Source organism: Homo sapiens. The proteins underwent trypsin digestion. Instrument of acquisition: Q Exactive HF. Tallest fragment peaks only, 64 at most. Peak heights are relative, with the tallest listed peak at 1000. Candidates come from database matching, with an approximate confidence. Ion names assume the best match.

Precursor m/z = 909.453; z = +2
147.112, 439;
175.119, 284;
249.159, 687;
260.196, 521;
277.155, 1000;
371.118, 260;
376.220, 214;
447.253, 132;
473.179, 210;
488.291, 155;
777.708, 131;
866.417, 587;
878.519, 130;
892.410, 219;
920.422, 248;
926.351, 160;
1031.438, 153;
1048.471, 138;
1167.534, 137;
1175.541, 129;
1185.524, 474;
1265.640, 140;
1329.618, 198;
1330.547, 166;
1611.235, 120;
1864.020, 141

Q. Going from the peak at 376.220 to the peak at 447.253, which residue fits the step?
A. The residue mass of alanine (A) is 71.037, which matches the gap of 71.033.

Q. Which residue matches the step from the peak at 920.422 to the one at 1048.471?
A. Gap of 128.049 observed, consistent with residue mass 128.059 for glutamine (Q).

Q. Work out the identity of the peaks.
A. 147.112 = y1+, 249.159 = a2+, 260.196 = y2+, 277.155 = b2+, 376.220 = b3+, 447.253 = b4+, 920.422 = y8+, 1031.438 = y9-NH3+, 1048.471 = y9+, 1167.534 = y10-H2O+, 1185.524 = y10+

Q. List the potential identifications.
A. IYVASVHQDLSDDDIK [high, 99%]

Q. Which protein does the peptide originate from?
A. Poly(U)-binding-splicing factor PUF60 (PUF60, Q9UHX1), residues 228 to 243.

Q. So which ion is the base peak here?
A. m/z 277.155 is b2+: the first 2 residues (IY), charge 1+.

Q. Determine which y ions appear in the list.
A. y1, y2, y8, y9 and y10.